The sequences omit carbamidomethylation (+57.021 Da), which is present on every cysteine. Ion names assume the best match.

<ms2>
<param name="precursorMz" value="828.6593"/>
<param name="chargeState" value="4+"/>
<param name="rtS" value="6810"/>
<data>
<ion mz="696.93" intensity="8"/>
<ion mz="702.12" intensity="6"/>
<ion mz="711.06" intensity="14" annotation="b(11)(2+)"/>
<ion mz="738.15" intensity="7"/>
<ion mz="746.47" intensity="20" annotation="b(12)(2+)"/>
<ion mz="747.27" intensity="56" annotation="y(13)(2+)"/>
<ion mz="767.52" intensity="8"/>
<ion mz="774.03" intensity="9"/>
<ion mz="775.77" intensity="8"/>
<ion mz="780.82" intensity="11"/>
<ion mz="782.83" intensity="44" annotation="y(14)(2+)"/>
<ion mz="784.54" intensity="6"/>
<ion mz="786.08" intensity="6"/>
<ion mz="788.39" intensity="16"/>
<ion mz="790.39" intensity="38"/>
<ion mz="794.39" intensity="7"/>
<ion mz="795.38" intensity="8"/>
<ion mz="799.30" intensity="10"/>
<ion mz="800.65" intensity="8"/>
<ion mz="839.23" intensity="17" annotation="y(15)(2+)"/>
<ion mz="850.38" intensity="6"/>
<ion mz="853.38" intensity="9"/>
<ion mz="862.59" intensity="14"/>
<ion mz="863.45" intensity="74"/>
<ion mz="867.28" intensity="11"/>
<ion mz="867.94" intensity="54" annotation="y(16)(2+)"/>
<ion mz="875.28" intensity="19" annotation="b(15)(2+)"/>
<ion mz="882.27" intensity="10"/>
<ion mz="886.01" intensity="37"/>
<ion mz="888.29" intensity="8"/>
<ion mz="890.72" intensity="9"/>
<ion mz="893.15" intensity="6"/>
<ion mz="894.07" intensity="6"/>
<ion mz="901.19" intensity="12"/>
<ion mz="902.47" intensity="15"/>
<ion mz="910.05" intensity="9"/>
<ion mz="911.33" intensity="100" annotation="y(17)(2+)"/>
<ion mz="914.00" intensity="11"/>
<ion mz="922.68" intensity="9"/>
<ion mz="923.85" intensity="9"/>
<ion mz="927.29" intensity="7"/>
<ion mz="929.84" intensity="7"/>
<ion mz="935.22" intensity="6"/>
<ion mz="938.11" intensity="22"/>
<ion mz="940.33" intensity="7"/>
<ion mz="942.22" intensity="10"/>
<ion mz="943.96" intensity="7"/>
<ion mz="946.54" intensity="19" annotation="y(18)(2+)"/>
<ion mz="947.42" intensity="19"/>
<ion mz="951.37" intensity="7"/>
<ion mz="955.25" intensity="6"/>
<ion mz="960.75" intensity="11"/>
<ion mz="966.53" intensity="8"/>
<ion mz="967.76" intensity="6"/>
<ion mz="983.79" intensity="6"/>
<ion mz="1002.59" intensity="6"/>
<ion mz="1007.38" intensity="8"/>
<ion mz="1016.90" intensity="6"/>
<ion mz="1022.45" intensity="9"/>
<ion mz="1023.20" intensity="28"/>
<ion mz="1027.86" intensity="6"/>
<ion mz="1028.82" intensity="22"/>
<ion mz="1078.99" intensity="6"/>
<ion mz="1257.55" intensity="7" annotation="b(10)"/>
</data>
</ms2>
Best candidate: DLWNEEHGEFYASGIAPIFSPLKARVYDS
Estimated confidence: 90%
Modified residues: none | Formula: C153H219N37O46 | Intensity explained: 36% | Bond coverage: 7 of 28 | Protein match: Fatty acid synthase subunit alpha (fas2, Q10289) | Organism: Schizosaccharomyces pombe | Observed mass: 3310.608 Da

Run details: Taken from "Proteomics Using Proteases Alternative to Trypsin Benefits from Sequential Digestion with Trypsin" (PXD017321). Sample from Schizosaccharomyces pombe OY26. Sample details: strain: oy26; material: whole cell lysate; extract: in-gel digest with AspN. The digestion used Asp-N. Tandem mass spectra were obtained on LTQ Orbitrap Elite by means of CID fragmentation. Fragment masses are of low resolution, good to about 0.5 m/z.